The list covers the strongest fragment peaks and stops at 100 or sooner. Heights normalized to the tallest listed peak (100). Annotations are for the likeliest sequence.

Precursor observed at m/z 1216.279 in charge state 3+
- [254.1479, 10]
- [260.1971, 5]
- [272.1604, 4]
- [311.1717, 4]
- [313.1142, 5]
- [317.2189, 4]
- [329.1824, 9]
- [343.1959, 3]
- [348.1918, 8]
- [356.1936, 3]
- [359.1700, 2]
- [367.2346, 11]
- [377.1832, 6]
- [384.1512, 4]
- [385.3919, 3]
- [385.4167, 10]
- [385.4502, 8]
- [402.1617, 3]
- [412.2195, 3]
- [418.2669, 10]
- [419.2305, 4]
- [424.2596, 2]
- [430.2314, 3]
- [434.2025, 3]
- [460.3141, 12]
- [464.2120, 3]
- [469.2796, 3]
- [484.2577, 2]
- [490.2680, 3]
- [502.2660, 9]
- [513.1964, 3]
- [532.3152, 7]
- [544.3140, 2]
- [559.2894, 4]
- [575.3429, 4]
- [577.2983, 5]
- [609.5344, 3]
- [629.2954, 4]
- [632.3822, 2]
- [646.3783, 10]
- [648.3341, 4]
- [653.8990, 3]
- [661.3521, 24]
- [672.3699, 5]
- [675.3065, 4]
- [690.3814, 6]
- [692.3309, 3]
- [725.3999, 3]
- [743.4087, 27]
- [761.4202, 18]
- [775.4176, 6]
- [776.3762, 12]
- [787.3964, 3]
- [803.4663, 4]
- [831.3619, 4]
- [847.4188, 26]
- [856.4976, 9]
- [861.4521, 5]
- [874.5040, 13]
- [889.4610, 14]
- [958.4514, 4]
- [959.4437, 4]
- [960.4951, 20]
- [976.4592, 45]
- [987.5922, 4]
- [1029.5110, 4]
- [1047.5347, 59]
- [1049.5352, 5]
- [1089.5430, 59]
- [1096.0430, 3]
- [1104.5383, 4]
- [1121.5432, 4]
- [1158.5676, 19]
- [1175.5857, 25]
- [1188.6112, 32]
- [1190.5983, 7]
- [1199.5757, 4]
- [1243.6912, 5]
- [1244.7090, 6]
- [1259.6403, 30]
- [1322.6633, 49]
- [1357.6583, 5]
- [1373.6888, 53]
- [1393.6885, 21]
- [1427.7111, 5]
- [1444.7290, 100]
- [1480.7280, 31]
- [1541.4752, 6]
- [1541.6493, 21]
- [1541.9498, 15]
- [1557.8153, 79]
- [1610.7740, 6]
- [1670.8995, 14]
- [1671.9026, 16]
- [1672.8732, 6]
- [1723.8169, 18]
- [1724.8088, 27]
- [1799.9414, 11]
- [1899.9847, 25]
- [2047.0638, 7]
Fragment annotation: 260.1971 is y2+ | 311.1717 is TIN-H2O internal | 329.1824 is TIN internal | 348.1918 is SFL internal | 377.1832 is SAAF internal | 402.1617 is NESA internal | 430.2314 is TINT internal | 434.2025 is SAFQ internal | 460.3141 is y4+ | 575.3429 is y5+ | 646.3783 is y6+ | 675.3065 is b6-NH3+ | 692.3309 is b6+ | 775.4176 is y7+ | 787.3964 is b7-H2O+ | 889.4610 is y8+ | 960.4951 is y9+ | 1029.5110 is y10-H2O+ | 1047.5347 is y10+ | 1104.5383 is b11-NH3+ | 1121.5432 is b11+ | 1158.5676 is y11-NH3+ | 1175.5857 is y11+ | 1322.6633 is y12+ | 1393.6885 is y13+ | 1480.7280 is y14+ | 1723.8169 is y16+ | 1724.8088 is y16+ iso1
ID: LTENSFLSSAAFITINTINESAFQSANEADSLIK
Reliability: 0.85
Could also be: LTNESFLSSAAFITINTINESAFQSANEADSLIK (prob. 0.05)
The peaks leave doubt about the order of one residue pair.
Matched intensity: 30%
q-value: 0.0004
Apparently also in the isolation window: AISLFTQIIANAVIEADNETGLK (2+), giving 272.1604 is b3+ | 317.2189 is y3+ | 418.2669 is y4+ | 532.3152 is b5+ | 661.3521 is y6+ | 761.4202 is b7+ | 776.3762 is y7+ | 847.4188 is y8+ | 874.5040 is b8+ | 976.4592 is y9+ | 987.5922 is b9+ | 1089.5430 is y10+ | 1188.6112 is y11+ | 1373.6888 is y13+ | 1444.7290 is y14+ | 1557.8153 is y15+ | 1670.8995 is y16+ | 2047.0638 is y19+

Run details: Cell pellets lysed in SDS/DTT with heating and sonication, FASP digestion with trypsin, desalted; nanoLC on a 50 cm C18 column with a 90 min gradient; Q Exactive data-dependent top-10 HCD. Sample conditions: organism: Treponema phagedenis; material: cell pellet. The protease here was trypsin. MS used: Q Exactive.